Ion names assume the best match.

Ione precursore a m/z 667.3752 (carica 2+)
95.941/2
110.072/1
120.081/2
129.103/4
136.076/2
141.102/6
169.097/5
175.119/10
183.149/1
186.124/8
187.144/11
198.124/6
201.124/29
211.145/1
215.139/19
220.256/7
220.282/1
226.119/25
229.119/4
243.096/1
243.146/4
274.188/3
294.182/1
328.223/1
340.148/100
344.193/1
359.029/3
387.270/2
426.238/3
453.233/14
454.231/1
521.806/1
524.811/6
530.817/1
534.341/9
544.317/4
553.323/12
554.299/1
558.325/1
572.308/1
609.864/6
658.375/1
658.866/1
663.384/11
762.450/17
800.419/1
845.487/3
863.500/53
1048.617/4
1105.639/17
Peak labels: 175.119 is y1, 274.188 is y2, 387.270 is y3, 534.341 is y4, 663.384 is y5, 762.450 is y6, 863.500 is y7, 1048.617 is y8, 524.811 is y8 2+, 1105.639 is y9, 553.323 is y9 2+, 609.864 is y10 2+, 229.119 is b2, 572.308 is b5, 800.419 is b7, 845.487 is y7-H2O, 544.317 is y9-H2O 2+, 454.231 is b4-NH3, 554.299 is b5-H2O, 201.124 is a2, 658.375 is precursor-H2O 2+, 658.866 is precursor-NH3 2+, 243.146 is GK[Carbamidomethyl] internal, 344.193 is GK[Carbamidomethyl]T internal, 120.081 is imm. F
First choice: DIGK[Carbamidomethyl]TVEFLVR
Chance of being right: 0.90
Not ruled out: nothing close
Elemental formula: C60H100N16O18
Monoisotopic mass: 1332.7402 Da
Precursor mass error: -3.2 ppm
Bonds covered: 10 of 10
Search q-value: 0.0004
Protein: AT02348p (UQCR-C2, Q9VV75)
Residues: 335-345
Measured neutral mass: 1332.736 Da

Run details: Origin (species): Drosophila melanogaster. Sample details: material: flight muscle. Protein digestion was performed with trypsin. Instrument = Q Exactive HF; fragmentation = HCD.